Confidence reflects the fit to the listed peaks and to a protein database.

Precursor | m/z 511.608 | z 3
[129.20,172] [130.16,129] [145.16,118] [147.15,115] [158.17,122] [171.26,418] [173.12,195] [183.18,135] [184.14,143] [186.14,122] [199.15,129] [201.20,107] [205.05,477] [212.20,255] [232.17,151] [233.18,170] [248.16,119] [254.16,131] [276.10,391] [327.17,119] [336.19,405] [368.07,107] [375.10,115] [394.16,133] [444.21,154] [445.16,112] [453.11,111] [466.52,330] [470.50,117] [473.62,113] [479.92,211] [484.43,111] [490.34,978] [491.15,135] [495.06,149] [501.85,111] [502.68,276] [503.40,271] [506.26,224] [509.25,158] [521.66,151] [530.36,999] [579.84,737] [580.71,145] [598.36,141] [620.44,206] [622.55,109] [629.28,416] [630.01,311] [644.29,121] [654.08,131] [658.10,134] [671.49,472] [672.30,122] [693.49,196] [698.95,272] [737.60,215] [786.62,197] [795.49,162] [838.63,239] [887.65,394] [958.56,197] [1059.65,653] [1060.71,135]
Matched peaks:
147.15: y1 +K
671.49: y6
336.19: y6^2
786.62: y7 +D
394.16: y7^2
887.65: y8 +T
958.56: y9 +A
479.92: y9^2
1059.65: y10 +T
530.36: y10^2
579.84: y11^2 +V
629.28: y12^2 +V
693.49: y14^2 +GA
205.05: b2 +M[+15.9949]G
276.10: b3 +A
375.10: b4 +V
129.20: y1-H2O
248.16: y2 or a3
672.30: y6 M+1
1060.71: y10 M+1
Hits:
  M[+15.9949]GAVVTATDVRPATK (prob. 99%)
PTMs: oxidation on M1 | Molecular formula: C64H113N19O22S | Bond coverage: 10 of 14 | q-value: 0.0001 | Precursor neutral mass: 1531.802 Da | Order not shown by the fragments: V10-T14

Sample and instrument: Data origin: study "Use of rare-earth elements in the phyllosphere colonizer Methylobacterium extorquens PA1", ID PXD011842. Sample source (organism): Methylorubrum extorquens PA1. Experimental condition: strain: PA1; material: bacterial cells; setting: in planta (Arabidopsis thaliana phyllosphere). Proteins were cut into peptides with trypsin. Instrument: Orbitrap Fusion; fragmentation: HCD. MS2 resolution: low (0.5 m/z tolerance).